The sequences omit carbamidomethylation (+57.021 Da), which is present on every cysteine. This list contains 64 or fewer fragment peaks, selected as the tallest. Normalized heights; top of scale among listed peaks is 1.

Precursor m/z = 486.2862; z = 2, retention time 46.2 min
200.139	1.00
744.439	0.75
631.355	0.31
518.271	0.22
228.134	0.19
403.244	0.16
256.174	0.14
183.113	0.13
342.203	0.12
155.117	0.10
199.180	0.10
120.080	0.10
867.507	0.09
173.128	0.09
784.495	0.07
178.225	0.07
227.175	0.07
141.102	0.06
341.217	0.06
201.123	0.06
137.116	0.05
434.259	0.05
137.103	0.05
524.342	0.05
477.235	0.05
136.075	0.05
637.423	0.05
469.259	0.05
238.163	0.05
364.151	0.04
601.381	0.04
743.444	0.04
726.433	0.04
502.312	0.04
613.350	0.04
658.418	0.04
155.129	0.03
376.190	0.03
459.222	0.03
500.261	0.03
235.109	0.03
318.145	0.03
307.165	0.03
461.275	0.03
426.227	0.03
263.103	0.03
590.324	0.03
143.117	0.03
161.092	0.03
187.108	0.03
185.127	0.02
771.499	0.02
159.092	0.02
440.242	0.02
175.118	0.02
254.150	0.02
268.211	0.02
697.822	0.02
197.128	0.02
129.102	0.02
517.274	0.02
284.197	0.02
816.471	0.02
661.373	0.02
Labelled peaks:
155.129 y1
256.174 y2
403.244 y3
518.271 y4
631.355 y5
744.439 y6
228.134 b2
341.217 b3
137.116 y1-H2O
238.163 y2-H2O
500.261 y4-H2O
613.350 y5-H2O
726.433 y6-H2O
200.139 a2
199.180 int(IL-CO)
227.175 int(IL)
235.109 int(DF-CO)
263.103 int(DF)
342.203 int(LID)
364.151 int(DFT)
376.190 int(IDF)
477.235 int(IDFT)
120.080 immonium F
What it could be:
  NILIDFTK[Label:13C(6)15N(2)] - 0.99
Precursor mass error: -0.0 ppm | Backbone bonds with an ion: 6 of 7 | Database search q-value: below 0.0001 | Measured neutral mass: 970.558 Da

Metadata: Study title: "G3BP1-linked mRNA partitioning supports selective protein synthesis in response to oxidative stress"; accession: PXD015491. This one is from Homo sapiens. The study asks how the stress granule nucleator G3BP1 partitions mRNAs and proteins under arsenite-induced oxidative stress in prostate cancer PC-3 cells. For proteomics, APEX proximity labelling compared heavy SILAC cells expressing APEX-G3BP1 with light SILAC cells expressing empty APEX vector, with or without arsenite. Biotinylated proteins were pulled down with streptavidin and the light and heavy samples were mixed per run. Experimental condition: strain: PC-3; material: cells; extract: streptavidin pull-down of APEX-biotinylated proteins; silac mix: light empty-vector APEX control and heavy APEX-G3BP1. For digestion, trypsin was used. Spectra were recorded on Orbitrap Fusion Lumos using HCD fragmentation.